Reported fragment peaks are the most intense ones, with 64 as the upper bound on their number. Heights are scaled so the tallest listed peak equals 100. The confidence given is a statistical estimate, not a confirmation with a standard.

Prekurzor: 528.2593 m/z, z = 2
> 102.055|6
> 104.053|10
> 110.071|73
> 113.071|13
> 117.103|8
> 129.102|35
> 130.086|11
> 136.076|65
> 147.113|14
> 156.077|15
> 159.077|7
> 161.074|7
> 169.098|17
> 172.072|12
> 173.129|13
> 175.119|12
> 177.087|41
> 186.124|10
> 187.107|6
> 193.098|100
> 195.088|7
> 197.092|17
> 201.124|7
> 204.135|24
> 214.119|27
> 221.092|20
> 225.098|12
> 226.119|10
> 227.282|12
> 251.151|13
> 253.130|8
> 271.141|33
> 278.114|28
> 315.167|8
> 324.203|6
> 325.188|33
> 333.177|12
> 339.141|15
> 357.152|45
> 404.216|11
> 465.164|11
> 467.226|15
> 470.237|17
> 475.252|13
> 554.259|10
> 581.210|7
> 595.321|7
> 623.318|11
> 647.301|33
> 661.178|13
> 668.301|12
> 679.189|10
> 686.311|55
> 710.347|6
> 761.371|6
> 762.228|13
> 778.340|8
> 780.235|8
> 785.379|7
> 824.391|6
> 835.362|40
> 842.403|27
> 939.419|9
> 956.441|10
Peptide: VNGVSELHSN
How sure: firm, 99%
PTMs: none
Calculated monoisotopic mass: 1054.5043 Da
Precursor mass error: -0.3 ppm
Explained intensity: 33%
Backbone bonds with an ion: 6 of 9
Termini: one end was not made by the enzyme
Labelled peaks: E immonium at 102.055, H immonium at 110.071, a2+ at 186.124, b2-NH3+ at 197.092, b2+ at 214.119, b3-H2O+ at 253.130, b3+ at 271.141, y3-H2O+ at 339.141, y3+ at 357.152, int SELH at 467.226, y4+ at 470.237, y6-H2O+ at 668.301, y6+ at 686.311, y7+ at 785.379, y8-H2O+ at 824.391, y8+ at 842.403, y9-NH3+ at 939.419, y9+ at 956.441

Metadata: Proteolytic enzyme: trypsin. Peptide fragmentation: HCD.